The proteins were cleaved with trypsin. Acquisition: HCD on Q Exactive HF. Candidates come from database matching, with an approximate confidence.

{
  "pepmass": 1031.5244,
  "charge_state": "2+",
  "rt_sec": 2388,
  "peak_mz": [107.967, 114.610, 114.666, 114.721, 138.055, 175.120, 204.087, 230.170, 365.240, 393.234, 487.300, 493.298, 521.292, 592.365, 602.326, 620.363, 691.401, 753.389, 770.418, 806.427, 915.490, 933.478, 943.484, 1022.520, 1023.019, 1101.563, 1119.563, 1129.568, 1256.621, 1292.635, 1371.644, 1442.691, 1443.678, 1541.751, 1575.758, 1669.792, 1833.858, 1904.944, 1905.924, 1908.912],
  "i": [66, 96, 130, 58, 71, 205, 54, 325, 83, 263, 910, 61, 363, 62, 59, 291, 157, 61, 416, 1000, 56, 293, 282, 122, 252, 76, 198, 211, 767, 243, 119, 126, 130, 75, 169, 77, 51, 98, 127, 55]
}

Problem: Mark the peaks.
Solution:
- y1 +R, 175.120
- y4 +LQA, 487.300
- y5 +D, 602.326
- y7 +PA, 770.418
- y8 +Y, 933.478
- y9 +W, 1119.563
- y10 +H, 1256.621
- y11 +D, 1371.644
- y12 +A, 1442.691
- y13 +V, 1541.751
- b1 +(+229.16)-Y, 393.234
- b2 +Q, 521.292
- b3 +V, 620.363
- b4 +A, 691.401
- b5 +D, 806.427
- b6 +H, 943.484
- b7 +W, 1129.568
- b8 +Y, 1292.635
- b11 +PAD, 1575.758
- y7-17, 753.389
- y9-18, 1101.563
- b10-17, 1443.678
- a1, 365.240
- a2, 493.298
- a3, 592.365
- a6, 915.490
- prec-18(2+), 1022.520
- prec-17(2+), 1023.019
- cleaved tag, 230.170

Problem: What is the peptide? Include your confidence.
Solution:
* (+229.16)-YQVADHWYPADLQAR: 99%

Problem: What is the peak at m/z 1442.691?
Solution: mz=1442.691; ion=y12; description=the last 12 residues (ADHWYPADLQAR), charge 1+

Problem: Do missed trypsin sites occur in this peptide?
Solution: No site was missed.

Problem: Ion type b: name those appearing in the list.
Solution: b1, b2, b3, b4, b5, b6, b7, b8 and b11.

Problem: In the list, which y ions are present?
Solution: y1, y4, y5, y7, y8, y9, y10, y11, y12 and y13.